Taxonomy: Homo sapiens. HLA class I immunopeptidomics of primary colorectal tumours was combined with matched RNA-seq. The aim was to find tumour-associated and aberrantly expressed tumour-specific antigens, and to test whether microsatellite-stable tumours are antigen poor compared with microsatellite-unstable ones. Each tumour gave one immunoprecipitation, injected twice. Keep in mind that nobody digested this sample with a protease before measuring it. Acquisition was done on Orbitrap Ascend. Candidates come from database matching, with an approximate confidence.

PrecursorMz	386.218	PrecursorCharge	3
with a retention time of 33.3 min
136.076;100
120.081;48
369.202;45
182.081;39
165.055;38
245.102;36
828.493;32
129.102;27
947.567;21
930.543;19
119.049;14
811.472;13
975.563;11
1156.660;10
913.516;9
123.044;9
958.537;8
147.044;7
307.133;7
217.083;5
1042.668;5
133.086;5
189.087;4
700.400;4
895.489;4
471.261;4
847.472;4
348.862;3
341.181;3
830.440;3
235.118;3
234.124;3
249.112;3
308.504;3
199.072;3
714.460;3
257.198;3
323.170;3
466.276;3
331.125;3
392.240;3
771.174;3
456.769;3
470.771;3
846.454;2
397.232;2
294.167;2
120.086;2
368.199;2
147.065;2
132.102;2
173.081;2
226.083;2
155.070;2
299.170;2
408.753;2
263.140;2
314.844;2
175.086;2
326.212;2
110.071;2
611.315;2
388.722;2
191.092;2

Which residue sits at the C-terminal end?
Tyrosine [Y].

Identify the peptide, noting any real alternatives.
{"KKKISENFY": "95%"}

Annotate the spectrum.
y1 = 182.081, b2 = 257.198, b2++ = 129.102, b7 = 828.493, b8 = 975.563, b7-NH3 = 811.472, b8-NH3 = 958.537, a8 = 947.567, int SE-CO = 189.087, int SE-H2O = 199.072, int SE = 217.083, int SEN = 331.125, imm. F = 120.081, imm. Y = 136.076

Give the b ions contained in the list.
b2, b7 and b8.

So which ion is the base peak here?
m/z 136.076, ion imm. Y, the immonium ion of tyrosine.